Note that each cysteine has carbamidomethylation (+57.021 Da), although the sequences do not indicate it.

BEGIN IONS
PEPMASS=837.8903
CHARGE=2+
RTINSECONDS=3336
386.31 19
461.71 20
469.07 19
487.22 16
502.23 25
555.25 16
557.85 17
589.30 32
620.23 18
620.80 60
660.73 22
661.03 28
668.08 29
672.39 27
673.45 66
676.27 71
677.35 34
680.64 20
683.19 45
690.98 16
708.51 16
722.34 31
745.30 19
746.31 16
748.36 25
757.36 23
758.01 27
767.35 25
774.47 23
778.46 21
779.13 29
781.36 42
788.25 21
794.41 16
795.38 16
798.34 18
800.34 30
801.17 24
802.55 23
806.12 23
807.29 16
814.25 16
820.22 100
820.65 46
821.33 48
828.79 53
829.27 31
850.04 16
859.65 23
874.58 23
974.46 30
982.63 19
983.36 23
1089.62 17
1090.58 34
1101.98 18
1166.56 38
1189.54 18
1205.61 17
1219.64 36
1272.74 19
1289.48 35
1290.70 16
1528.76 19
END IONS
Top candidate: WGAAAEDANLSSQQAR, probability 0.99
Chemical formula: C69H107N23O26 | Monoisotopic mass: 1673.7758 Da | Precursor mass error: -5.8 ppm | Matched intensity: 19% | Bonds covered: 6 of 15 | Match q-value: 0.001 | From protein: Crossover junction endonuclease MUS81 (AB1Y20_022862, A0AB34JCG3) | Protein's organism: Prymnesium parvum | Neutral mass: 1673.766 Da
Ions assigned:
502.23  y4+
589.30  y5+
676.27  y6+
677.35  y6+ M+1
683.19  b7-H2O+
828.79  precursor-H2O++
974.46  y9+
1089.62  y10+
1289.48  y12+

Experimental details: Sampled organism(s): Prymnesium parvum. Digestion of the proteins employed trypsin. Instrument = Orbitrap Fusion; fragmentation = CID. Fragment masses are of low resolution, good to about 0.5 m/z.